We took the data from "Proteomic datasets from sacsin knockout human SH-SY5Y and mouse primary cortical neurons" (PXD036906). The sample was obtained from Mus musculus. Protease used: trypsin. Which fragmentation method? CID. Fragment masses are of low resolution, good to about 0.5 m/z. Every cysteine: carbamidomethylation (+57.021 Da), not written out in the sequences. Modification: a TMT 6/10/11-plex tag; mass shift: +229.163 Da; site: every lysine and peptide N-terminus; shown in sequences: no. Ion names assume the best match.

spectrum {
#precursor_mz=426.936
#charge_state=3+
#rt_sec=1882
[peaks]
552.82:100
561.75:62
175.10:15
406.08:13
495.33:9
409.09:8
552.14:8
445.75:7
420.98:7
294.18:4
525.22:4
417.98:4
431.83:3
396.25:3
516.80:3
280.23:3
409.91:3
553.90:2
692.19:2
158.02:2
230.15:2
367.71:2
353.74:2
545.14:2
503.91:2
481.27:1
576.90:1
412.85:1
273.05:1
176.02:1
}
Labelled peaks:
- 175.10: y1 +R
- 545.14: y5
- 692.19: y6 +F
- 294.18: b1^2 +K
- 396.25: b3^2 +FG
- 445.75: b4^2 +V
- 495.33: b5^2 +V
- 552.82: b6^2 +D
- 158.02: y1-NH3
- 420.98: parent-H2O^3
Candidate: KFGVVDR
Chance of being right: 0.99
Formula: C53[13C]8H101N13[15N]2O14 | Intensity explained: 55% | Source protein: Protein furry homolog (Fry, E9Q8I9) | Location: 1995-2001 | Taxon: Mus musculus | Precursor neutral mass: 1277.786 Da | Order not shown by the fragments: none